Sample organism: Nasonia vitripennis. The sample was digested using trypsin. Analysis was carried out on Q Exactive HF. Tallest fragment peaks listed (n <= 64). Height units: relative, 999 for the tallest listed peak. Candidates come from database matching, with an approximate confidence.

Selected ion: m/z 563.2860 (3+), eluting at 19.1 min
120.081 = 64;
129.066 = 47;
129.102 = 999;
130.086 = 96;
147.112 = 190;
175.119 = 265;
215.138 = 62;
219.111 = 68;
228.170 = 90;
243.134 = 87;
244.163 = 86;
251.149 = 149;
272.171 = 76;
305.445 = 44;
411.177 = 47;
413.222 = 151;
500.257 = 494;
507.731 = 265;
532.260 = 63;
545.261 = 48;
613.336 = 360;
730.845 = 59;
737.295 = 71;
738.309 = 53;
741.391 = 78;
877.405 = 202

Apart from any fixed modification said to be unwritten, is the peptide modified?
Affirmative: oxidation on M6.

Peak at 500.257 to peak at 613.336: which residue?
The gap amounts to 113.079; the matching residue is leucine or isoleucine (L/I) at residue mass 113.084.

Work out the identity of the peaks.
175.119 -> y1, 228.170 -> b2, 413.222 -> y3, 500.257 -> y4, 545.261 -> y9^2+, 613.336 -> y5, 730.845 -> y12^2+, 741.391 -> y6

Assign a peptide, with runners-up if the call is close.
1. VKIEEM(ox)NSQLSTHR	0.98